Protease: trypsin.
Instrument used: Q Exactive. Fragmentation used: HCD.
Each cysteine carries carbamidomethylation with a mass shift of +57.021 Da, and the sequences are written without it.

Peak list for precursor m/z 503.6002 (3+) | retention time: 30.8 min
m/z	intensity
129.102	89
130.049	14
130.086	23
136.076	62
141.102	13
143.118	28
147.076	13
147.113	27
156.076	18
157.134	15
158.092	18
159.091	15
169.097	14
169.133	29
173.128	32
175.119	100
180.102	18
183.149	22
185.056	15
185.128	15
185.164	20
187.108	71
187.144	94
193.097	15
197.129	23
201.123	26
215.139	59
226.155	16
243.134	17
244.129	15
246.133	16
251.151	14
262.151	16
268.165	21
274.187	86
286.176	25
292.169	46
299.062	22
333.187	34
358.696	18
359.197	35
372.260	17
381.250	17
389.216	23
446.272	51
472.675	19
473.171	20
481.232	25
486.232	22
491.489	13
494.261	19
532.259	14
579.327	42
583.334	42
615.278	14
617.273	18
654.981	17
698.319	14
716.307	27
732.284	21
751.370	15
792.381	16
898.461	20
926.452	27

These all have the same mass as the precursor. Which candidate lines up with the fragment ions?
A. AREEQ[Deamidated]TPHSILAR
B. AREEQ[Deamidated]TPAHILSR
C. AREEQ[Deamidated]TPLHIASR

C, peptide AREEQ[Deamidated]TPLHIASR.

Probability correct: 0.99
Ions assigned: [(175.119, "y1"), (446.272, "y4"), (292.169, "y5(2+)"), (583.334, "y5"), (333.187, "y3"), (926.452, "b8"), (716.307, "b6"), (486.232, "b4"), (898.461, "a8"), (158.092, "y1-NH3"), (262.151, "y2"), (698.319, "b6-H2O"), (615.278, "b5"), (532.259, "b9(2+)")]